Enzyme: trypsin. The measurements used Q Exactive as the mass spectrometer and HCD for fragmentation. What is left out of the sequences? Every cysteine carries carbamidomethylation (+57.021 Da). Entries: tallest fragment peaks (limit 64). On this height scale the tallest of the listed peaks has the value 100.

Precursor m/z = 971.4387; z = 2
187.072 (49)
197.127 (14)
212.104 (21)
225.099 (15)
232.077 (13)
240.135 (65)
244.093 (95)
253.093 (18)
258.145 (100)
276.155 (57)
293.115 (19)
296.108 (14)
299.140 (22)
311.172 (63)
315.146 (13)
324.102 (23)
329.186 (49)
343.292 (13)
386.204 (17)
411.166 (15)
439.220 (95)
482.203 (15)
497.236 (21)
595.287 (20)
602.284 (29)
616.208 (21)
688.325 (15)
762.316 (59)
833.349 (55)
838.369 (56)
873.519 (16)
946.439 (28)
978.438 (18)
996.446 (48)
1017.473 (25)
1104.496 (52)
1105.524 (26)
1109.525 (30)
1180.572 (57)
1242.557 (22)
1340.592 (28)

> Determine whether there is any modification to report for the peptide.
No, none to report.

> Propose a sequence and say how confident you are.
{"ADGLGTADHSALACYYEK": "confident, 99%"}

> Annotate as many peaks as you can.
258.145: y2-18
439.220: y3
244.093: b3
762.316: y5
276.155: y2
1180.572: b13
838.369: b9
833.349: y6
1104.496: y9
187.072: b2
996.446: b11
1109.525: b12
602.284: y4
1340.592: b14
946.439: y7
1017.473: y8
324.102: int(CY)
497.236: b6-18
616.208: int(CYYE)
293.115: int(YE)
978.438: b11-18
253.093: int(DH)
225.099: int(HS)
411.166: int(ADHS)
296.108: int(CY-28)
232.077: int(AC)

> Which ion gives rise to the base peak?
Ion: y2-18. m/z: 258.145. Corresponds to the last 2 residues (EK), charge 1+ after loss of water.

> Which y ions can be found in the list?
y2, y3, y4, y5, y6, y7, y8 and y9.